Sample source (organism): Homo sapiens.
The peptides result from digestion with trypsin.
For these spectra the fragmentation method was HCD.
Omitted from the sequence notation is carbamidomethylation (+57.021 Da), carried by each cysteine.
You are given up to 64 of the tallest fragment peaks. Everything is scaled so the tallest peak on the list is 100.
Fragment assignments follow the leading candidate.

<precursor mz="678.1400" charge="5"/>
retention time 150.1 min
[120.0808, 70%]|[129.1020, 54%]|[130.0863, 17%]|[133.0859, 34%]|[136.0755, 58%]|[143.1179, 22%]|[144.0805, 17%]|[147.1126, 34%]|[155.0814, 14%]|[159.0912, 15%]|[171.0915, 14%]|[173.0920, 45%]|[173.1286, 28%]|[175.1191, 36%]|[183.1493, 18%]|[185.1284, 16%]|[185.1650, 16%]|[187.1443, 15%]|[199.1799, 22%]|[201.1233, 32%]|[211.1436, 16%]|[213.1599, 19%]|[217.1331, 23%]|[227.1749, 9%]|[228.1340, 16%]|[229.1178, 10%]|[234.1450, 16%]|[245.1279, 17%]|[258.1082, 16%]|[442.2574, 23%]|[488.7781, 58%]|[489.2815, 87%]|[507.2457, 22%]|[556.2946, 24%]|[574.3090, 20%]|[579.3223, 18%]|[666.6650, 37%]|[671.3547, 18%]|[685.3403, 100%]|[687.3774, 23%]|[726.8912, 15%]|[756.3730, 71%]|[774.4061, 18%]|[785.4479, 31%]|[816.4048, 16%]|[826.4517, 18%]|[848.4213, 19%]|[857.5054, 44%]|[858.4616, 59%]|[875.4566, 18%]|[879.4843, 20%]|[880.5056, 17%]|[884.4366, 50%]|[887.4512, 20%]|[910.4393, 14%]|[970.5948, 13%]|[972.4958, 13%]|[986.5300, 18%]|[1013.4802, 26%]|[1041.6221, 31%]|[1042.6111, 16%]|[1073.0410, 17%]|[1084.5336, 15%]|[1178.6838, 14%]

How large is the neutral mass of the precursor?
3385.664 Da, calculated as (m/z − 1.00728) × 5.

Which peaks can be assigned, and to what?
y1 +R = 175.1191 | y4 +YHV = 574.3090 | y7 +GLL = 857.5054 | y8 +L = 970.5948 | y9 +A = 1041.6221 | y10 +H = 1178.6838 | y14²⁺ = 858.4616 | y18²⁺ = 1073.0410 | b3 +RWV = 442.2574 | b4 +N = 556.2946 | b5 +E = 685.3403 | b6 +A = 756.3730 | b7 +Q = 884.4366 | b8 +E = 1013.4802 | b8²⁺ = 507.2457 | b9 +A = 1084.5336 | y12-NH3²⁺ = 726.8912 | imm Y = 136.0755 | imm W = 159.0912

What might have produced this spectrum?
RWVNEAQEAASSDNIM[+15.9949]VQYHALGLLYHVR
Confidence in the match: firm

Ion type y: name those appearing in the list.
y1, y4, y7, y8, y9, y10, y14 and y18.

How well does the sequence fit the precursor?
Since the calculated m/z is 678.1398, the error works out to +0.3 ppm.

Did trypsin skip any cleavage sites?
Uncut after R1; total 1.